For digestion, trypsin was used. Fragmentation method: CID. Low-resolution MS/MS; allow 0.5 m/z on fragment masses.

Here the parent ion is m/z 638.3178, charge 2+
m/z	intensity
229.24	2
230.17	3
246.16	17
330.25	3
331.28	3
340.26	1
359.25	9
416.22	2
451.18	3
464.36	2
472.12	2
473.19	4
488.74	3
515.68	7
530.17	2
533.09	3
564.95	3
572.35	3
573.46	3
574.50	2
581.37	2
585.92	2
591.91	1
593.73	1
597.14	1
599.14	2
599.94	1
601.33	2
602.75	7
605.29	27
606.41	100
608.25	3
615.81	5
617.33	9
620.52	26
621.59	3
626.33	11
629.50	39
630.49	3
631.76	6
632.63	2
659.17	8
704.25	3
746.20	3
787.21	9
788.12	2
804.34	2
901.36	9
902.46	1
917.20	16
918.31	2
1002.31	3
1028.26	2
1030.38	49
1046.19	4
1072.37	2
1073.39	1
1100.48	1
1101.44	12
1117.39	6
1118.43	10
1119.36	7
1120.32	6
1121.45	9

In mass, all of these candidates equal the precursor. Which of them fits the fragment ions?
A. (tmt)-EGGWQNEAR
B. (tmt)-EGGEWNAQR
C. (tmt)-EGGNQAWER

Pick A, (tmt)-EGGWQNEAR.

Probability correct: 99%
Fragment assignments: 246.16 y2 +AR, 617.33 y5 +QNE, 917.20 y8 +GGW, 359.25 b1 +(tmt)-E, 416.22 b2 +G, 473.19 b3 +G, 659.17 b4 +W, 787.21 b5 +Q, 901.36 b6 +N, 1030.38 b7 +E, 1101.44 b8 +A, 472.12 y4-NH3, 331.28 a1, 629.50 parent-H2O++, 788.12 b5 isotope, 902.46 b6 isotope, 918.31 y8 isotope